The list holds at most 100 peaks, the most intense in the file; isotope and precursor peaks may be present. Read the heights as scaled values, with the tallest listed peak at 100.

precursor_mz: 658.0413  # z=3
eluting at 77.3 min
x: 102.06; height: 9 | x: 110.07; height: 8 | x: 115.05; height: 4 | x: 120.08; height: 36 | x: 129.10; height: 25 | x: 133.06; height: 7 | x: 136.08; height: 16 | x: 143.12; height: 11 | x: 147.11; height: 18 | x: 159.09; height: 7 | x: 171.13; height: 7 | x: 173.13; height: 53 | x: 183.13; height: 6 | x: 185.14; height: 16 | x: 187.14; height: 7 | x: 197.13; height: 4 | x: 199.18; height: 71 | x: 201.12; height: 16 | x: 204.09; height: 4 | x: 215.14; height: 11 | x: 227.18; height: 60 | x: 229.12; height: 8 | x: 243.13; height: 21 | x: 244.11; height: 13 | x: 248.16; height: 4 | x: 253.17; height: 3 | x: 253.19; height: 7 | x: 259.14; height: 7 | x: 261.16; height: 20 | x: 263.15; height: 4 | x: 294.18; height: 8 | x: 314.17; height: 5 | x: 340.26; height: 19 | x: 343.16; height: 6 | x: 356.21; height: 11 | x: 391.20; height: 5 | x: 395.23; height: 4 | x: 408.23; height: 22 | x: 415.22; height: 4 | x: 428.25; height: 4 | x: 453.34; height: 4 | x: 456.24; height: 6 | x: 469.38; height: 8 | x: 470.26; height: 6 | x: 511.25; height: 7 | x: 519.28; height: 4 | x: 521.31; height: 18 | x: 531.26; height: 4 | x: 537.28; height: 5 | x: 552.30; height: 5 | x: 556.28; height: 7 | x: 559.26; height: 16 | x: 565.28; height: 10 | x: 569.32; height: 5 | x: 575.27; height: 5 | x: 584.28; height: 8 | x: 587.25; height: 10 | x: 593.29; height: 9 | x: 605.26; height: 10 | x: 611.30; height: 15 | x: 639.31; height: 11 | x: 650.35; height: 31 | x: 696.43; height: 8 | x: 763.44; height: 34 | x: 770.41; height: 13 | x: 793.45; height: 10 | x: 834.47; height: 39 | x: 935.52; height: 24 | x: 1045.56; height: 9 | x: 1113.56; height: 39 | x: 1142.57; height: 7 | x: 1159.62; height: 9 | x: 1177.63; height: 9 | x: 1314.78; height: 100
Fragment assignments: 147.11 is y1, 261.16 is y2, 408.23 is y3, 521.31 is y4, 650.35 is y5, 763.44 is y6, 834.47 is y7, 935.52 is y8, 1177.63 is y10, 227.18 is b2, 340.26 is b3, 453.34 is b4, 696.43 is b6, 129.10 is y1-H2O, 391.20 is y3-NH3, 1045.56 is y9-H2O, 1159.62 is y10-H2O, 199.18 is a2, 314.17 is AIE internal, 343.16 is ENV internal, 415.22 is TAIE internal, 456.24 is LENV internal, 470.26 is LLEN internal, 102.06 is E immonium, 120.08 is F immonium
Peptide call: ILLLENVNQTAIEIFNK
Match probability: 0.99
Mods: none | Molecular formula: C90H150N22O27 | Theoretical neutral mass: 1971.1041 Da | Explained intensity: 46% | Cleavages seen: 13 of 16 | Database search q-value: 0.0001 | Observed mass: 1971.102 Da

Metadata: The protease here was trypsin.